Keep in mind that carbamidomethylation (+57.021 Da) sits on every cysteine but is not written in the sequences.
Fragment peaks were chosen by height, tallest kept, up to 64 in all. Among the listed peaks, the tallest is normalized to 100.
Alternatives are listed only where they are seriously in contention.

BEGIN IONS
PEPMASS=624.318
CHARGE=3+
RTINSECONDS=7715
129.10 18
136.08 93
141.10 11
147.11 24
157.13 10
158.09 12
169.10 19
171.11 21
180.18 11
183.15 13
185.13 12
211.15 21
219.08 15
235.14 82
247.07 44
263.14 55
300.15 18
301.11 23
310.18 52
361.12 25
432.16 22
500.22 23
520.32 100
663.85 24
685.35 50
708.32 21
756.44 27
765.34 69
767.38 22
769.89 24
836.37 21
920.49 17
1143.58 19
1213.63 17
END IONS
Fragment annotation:
y1-H2O	129.10
immonium Y	136.08
y1	147.11
internal AI-CO	157.13
internal PI-CO	183.15
internal AI	185.13
internal PI	211.15
a2	219.08
b2	247.07
internal DNA	301.11
y2	310.18
b3	361.12
b4	432.16
y4	520.32
y11++	663.85
y6	756.44
y10	1213.63
Likeliest peptide: MDNAILAEEQHVPIYK (99%)
PTMs: none
Chemical formula: C83H131N21O26S
Cleavages seen: 9 of 15
From protein: Adenosine kinase (AK2, B8C871)
Protein positions: 26-41
Observed mass: 1869.932 Da
Residues whose order the peaks leave open: M1-D2, A7-Q10, H11-V12, P13-I14

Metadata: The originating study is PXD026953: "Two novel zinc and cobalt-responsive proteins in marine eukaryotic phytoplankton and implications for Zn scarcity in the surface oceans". Peptides were generated by digestion with trypsin. Data acquired on Q Exactive.